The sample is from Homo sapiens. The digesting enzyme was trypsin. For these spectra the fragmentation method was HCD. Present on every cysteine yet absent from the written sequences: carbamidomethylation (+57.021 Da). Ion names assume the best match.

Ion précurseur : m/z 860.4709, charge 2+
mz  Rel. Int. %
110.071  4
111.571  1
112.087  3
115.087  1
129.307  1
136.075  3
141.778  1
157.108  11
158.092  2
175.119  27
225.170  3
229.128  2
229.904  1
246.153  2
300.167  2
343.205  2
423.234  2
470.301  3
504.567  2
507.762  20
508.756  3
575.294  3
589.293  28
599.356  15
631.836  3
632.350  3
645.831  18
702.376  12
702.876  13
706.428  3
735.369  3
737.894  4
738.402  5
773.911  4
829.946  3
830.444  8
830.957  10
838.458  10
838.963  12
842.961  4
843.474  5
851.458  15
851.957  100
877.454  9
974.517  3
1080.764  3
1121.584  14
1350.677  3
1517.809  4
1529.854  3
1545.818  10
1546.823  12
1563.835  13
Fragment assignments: immonium H = 110.071; immonium R-NH3 = 112.087; immonium Y = 136.075; y1-H2O = 157.108; y1-NH3 = 158.092; y1 = 175.119; y2-NH3 = 229.128; y2 = 246.153; y3-NH3 = 300.167; b4 = 470.301; b8(2+) = 507.762; b9(2+) = 589.293; b5 = 599.356; b10(2+) = 645.831; b11(2+) = 702.376; b11(2+) 13C = 702.876; y6 = 706.428; b12(2+) = 737.894; b12(2+) 13C = 738.402; y13-NH3(2+) = 773.911; y7 = 843.474; parent-H2O(2+) = 851.458; parent-NH3(2+) = 851.957; b7 = 877.454; y8 = 974.517; y9 = 1121.584; b13 = 1545.818; y13-NH3 = 1546.823; y13 = 1563.835
Proposed peptide: RLTVEFMHYIIAAR
Probability: 99%
Other candidates: none
Modifications: none
Elemental formula: C79H126N22O19S
Mass error: -1.0 ppm
Share of listed intensity explained: 80%
Backbone bonds with an ion: 11 of 13
Source protein: Pescadillo homolog (PES1, O00541)
Organism: Homo sapiens
Precursor neutral mass: 1718.927 Da